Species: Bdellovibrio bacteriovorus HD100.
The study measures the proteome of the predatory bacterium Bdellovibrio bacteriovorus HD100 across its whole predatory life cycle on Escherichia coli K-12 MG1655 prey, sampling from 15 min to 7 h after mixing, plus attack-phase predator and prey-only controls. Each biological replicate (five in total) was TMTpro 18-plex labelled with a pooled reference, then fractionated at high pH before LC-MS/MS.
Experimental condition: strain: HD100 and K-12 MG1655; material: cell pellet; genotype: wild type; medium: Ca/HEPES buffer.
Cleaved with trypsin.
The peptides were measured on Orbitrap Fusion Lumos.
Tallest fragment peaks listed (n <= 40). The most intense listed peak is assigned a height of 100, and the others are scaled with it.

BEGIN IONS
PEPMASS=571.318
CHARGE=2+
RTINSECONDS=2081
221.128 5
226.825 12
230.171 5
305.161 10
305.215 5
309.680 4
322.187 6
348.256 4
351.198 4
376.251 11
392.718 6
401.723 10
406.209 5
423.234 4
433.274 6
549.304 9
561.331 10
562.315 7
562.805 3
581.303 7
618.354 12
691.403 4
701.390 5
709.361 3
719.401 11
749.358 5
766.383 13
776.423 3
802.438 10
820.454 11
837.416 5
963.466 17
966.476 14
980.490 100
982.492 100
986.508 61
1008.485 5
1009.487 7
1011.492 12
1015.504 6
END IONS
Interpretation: (+304.21)-AGQGTTFR - firm
PTMs: a TMTpro tag on the N-terminus | Elemental formula: C43[13C]7H81N13[15N]2O15 | Explained intensity: 29% | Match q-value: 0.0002 | Protein match: histidine kinase (cheA, Q6MHS1) | Residues: 498-505 | Species: Bdellovibrio bacteriovorus
Explained peaks:
m/z 305.161: y2-NH3
m/z 305.215: whole tag
m/z 322.187: y2
m/z 348.256: a1
m/z 376.251: b1
m/z 406.209: y3-NH3
m/z 423.234: y3
m/z 433.274: b2
m/z 561.331: b3
m/z 562.315: precursor-H2O(2+)
m/z 562.805: precursor-NH3(2+)
m/z 581.303: y5
m/z 618.354: b4
m/z 691.403: a5
m/z 701.390: b5-H2O
m/z 709.361: y6
m/z 719.401: b5
m/z 749.358: y7-NH3
m/z 766.383: y7
m/z 802.438: b6-H2O
m/z 820.454: b6